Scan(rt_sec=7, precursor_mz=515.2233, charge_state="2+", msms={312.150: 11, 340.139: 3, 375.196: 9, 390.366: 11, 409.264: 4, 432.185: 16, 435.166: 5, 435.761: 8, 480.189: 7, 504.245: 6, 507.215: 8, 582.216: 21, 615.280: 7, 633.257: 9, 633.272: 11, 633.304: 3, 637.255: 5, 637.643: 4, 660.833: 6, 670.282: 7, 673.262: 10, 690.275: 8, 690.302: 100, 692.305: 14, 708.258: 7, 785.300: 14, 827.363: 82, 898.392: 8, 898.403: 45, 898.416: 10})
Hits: {"MAHGEEEAR": 0.99}
Modified residues: none
Formula: C40H64N14O16S
Calculated mass: 1028.4345 Da
Error: -2.4 ppm
Share of listed intensity explained: 60%
Measured neutral mass: 1028.432 Da
Order not fixed by the main ion series: E7-R9
Peak assignments: 312.150 a3, 340.139 b3, 375.196 y3, 504.245 y4, 615.280 y5-H2O, 633.272 y5, 690.302 y6, 827.363 y7, 898.403 y8

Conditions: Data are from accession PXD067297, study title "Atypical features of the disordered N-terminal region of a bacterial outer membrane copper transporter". Sample source (organism): Caulobacter vibrioides NA1000. Experimental condition: strain: NA1000; medium: PYE. Digested with trypsin. Mass spectrometer: timsTOF Pro.